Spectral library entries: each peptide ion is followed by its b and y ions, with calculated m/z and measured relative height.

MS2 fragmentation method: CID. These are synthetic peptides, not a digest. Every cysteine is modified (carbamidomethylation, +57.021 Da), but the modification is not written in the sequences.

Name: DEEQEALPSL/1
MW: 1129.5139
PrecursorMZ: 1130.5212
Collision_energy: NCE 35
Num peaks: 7
374.119 20 b3
429.271 30 y4
631.221 20 b5
702.258 120 b6
815.342 999 b7
912.395 20 b8
999.427 50 b9

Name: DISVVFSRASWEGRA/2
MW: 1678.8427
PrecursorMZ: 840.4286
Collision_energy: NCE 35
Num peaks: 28
303.178 110 y3
316.150 20 b3
415.219 20 b4
510.254 20 y9 2+
514.287 20 b5
583.789 20 y10 2+
618.299 30 y5
624.822 10 b11 2+
633.323 20 y11 2+
661.356 20 b6
682.857 60 y12 2+
689.344 10 b12 2+
705.331 60 y6
717.854 30 b13 2+
726.373 70 y13 2+
748.388 140 b7
776.369 100 y7
782.915 999 y14 2+
795.905 390 b14 2+
904.489 50 b8
932.470 10 y8
975.526 30 b9
1019.502 20 y9
1062.558 30 b10
1248.637 120 b11
1364.707 10 y12
1377.680 160 b12
1434.701 20 b13

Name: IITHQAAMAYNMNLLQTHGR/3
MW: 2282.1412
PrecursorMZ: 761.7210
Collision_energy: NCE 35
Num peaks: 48
227.175 86 b2
232.140 86 y2
233.145 29 b4 2+
297.174 57 b5 2+
299.656 57 y5 2+
328.223 86 b3
356.198 57 y6 2+
368.211 29 b7 2+
369.199 257 y3
412.741 57 y7 2+
433.731 86 b8 2+
465.282 171 b4
469.250 114 b9 2+
470.247 457 y4
535.282 143 y9 2+
550.781 86 b10 2+
592.304 114 y10 2+
593.341 314 b5
598.306 714 y5
607.803 200 b11 2+
664.378 371 b6
673.835 514 y11 2+
709.354 285 y12 2+
711.390 828 y6
730.345 457 b13 2+
735.415 399 b7
774.874 171 y13 2+
786.887 485 b14 2+
810.393 342 y14 2+
824.474 371 y7
843.429 143 b15 2+
845.911 742 y15 2+
866.455 200 b8
909.941 999 y16 2+
937.492 314 b9
938.517 628 y8
957.982 143 b17 2+
978.470 228 y17 2+
1026.511 171 b18 2+
1028.994 399 y18 2+
1055.022 200 b19 2+
1069.557 257 y9
1085.536 57 y19 2+
1100.556 200 b10
1183.600 171 y10
1214.599 86 b11
1345.639 86 b12
1346.663 57 y11

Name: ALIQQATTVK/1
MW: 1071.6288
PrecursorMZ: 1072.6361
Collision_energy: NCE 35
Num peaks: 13
347.229 40 y3
426.271 160 b4
448.277 639 y4
519.314 719 y5
554.330 380 b5
625.367 919 b6
647.372 639 y6
726.414 380 b7
775.431 480 y7
827.462 400 b8
888.515 679 y8
926.531 999 b9
1001.599 20 y9

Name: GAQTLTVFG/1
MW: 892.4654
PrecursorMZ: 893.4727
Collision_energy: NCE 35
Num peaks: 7
471.256 59 b5
536.308 20 y5
572.304 98 b6
637.356 39 y6
671.372 920 b7
765.414 20 y7
818.441 999 b8

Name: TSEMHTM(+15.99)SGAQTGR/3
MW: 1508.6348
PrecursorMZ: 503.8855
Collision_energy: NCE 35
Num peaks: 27
167.098 20 y3 2+
175.119 20 y1
189.087 122 b2
231.127 61 y4 2+
232.140 61 y2
266.646 61 y5 2+
333.188 285 y3
338.672 102 y7 2+
344.142 122 b6 2+
412.190 20 y8 2+
417.660 184 b7 2+
449.170 61 b4
461.247 612 y4
462.714 163 y9 2+
489.686 163 b9 2+
525.205 102 b10 2+
532.284 184 y5
589.305 469 y6
596.763 245 y11 2+
639.758 61 b12 2+
661.285 999 y12 2+
668.269 20 b13 2+
676.337 591 y7
687.277 82 b6
704.801 306 y13 2+
834.312 82 b7
921.344 41 b8

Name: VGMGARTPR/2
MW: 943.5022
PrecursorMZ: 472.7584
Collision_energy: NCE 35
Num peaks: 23
157.097 200 b2
175.119 475 y1
265.164 25 y4 2+
272.172 774 y2
286.652 75 b6 2+
288.138 75 b3
300.682 75 y5 2+
329.193 524 y6 2+
337.176 50 b7 2+
345.159 50 b4
373.219 774 y3
385.703 25 b8 2+
394.713 549 y7 2+
416.196 150 b5
423.224 999 y8 2+
529.320 100 y4
572.297 699 b6
600.358 100 y5
657.379 250 y6
673.345 575 b7
770.398 300 b8
788.420 874 y7
845.441 50 y8

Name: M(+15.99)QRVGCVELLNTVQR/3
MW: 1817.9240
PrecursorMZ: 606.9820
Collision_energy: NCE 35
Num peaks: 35
175.119 30 y1
276.101 30 b2
303.178 140 y2
309.172 10 y5 2+
365.714 60 y6 2+
374.665 70 b6 2+
402.246 210 y3
422.256 70 y7 2+
424.199 170 b7 2+
432.202 50 b3
486.777 70 y8 2+
488.721 729 b8 2+
503.294 250 y4
531.271 290 b4
536.311 230 y9 2+
545.263 999 b9 2+
588.292 320 b5
616.327 40 y10 2+
617.337 889 y5
644.838 50 y11 2+
658.826 400 b11 2+
694.372 40 y12 2+
709.350 460 b12 2+
730.421 410 y6
748.323 60 b6
758.884 290 b13 2+
772.422 50 y13 2+
822.913 609 b14 2+
836.452 20 y14 2+
843.505 200 y7
847.391 90 b7
972.547 130 y8
976.434 120 b8
1089.518 70 b9
1202.602 20 b10

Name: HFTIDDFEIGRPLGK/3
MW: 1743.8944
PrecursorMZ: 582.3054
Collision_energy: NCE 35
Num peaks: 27
285.135 200 b2
314.200 20 y6 2+
370.742 130 y7 2+
386.182 10 b3
414.271 70 y4
435.264 40 y8 2+
499.266 50 b4
503.219 10 b8 2+
508.798 420 y9 2+
566.311 90 y10 2+
570.372 70 y5
614.293 70 b5
623.825 50 y11 2+
627.394 350 y6
666.323 80 b11 2+
680.367 80 y12 2+
729.320 310 b6
730.891 999 y13 2+
740.478 240 y7
771.391 80 b13 2+
799.902 120 b14 2+
804.425 679 y14 2+
869.520 80 y8
876.389 110 b7
1005.431 160 b8
1016.589 10 y9
1246.643 10 y11

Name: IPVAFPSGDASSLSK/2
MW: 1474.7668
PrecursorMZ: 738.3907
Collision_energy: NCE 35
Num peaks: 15
310.213 20 b3
381.250 60 b4
474.735 20 y10 2+
528.318 200 b5
548.269 40 y11 2+
592.330 50 y6
625.371 10 b6
681.849 320 y14 2+
764.378 20 y8
851.411 40 y9
884.451 30 b9
948.463 999 y10
1095.532 230 y11
1166.569 200 y12
1265.637 70 y13